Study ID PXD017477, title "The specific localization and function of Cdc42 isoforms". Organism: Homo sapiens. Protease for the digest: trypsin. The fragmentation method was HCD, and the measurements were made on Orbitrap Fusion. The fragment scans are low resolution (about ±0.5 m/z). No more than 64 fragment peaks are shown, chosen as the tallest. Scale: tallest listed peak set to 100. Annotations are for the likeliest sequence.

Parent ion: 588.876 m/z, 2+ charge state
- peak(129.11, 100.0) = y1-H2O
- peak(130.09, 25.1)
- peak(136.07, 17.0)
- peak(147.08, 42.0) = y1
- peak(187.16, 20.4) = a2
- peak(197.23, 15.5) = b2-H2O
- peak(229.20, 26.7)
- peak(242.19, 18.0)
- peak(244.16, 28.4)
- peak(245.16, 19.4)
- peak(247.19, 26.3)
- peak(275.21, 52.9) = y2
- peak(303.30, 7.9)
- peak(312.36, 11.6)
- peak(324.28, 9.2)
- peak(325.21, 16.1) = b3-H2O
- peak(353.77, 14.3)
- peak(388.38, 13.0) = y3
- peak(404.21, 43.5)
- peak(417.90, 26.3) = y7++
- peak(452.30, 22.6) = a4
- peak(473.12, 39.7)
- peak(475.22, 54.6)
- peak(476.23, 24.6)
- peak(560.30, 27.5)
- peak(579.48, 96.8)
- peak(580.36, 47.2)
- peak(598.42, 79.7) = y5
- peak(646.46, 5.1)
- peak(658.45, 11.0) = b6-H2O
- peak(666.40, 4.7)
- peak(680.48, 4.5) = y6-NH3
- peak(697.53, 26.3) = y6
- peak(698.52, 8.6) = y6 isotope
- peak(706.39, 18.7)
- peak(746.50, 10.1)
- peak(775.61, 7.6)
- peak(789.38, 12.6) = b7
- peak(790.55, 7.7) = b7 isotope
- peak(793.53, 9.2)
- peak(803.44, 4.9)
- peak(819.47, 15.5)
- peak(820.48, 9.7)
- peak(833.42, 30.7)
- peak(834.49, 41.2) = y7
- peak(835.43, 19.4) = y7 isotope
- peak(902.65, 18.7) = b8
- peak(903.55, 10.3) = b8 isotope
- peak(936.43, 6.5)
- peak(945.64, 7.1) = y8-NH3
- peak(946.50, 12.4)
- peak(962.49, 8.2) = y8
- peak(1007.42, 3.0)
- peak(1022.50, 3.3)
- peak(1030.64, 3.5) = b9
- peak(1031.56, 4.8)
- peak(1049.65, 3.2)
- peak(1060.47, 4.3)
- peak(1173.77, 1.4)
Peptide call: LTQHVPLLKK
Chance of being right: 99%
Modified residues: none; Matched intensity: 45%; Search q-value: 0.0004; Measured neutral mass: 1175.737 Da; Order not fixed by the main ion series: L1-T2, P6-L7